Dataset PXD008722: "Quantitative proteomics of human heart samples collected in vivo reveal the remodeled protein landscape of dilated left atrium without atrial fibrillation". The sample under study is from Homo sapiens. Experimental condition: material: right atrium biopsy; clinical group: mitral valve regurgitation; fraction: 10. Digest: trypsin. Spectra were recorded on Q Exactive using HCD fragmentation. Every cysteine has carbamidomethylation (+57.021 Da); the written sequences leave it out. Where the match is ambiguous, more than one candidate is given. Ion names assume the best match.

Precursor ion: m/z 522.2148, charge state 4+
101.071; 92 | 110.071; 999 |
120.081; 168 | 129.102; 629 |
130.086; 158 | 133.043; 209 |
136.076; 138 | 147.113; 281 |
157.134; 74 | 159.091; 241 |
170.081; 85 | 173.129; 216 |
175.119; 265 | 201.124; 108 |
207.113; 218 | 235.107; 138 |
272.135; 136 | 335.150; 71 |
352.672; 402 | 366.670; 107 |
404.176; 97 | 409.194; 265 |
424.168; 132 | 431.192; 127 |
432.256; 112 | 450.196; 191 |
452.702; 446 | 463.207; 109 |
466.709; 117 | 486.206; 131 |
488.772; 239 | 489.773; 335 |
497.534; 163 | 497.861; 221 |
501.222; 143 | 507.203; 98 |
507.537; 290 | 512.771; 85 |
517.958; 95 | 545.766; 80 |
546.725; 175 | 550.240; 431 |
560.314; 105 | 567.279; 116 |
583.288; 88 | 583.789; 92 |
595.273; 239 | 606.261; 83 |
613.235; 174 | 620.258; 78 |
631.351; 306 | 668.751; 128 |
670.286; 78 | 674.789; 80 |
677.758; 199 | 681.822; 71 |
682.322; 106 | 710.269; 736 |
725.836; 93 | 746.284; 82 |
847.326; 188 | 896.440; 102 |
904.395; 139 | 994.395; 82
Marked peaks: 110.07: immonium H; 710.27: y5; 550.24: y4; 409.19: b3; 175.12: y1; 159.09: immonium W; 595.27: b4; 497.86: y11 3+; 133.04: immonium C(cam); 677.76: y10 2+; 847.33: y6; 546.73: b8 2+; 613.24: y9 2+; 120.08: immonium F; 272.14: b2; 424.17: y6 2+; 668.75: y10-H2O 2+; 431.19: b6 2+; 466.71: b7 2+; 567.28: a4; 463.21: y3; 366.67: b5 2+; 517.96: parent-NH3 4+; 101.07: immonium Q; 746.28: y11 2+; 994.40: y7; 620.26: b9 2+; 335.15: y2
Call: DRHWHEACFHCSQCR (confident)
Modifications: only the fixed ones
Molecular formula: C85H120N32O25S3
Calculated monoisotopic mass: 2084.8265 Da
Error: +1.7 ppm
Intensity explained: 49%
Bonds covered: 13 of 14
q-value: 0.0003
From protein: Four and a half LIM domains protein 2 (FHL2, Q14192)
Location: 58-72
Organism: Homo sapiens
Neutral mass: 2084.830 Da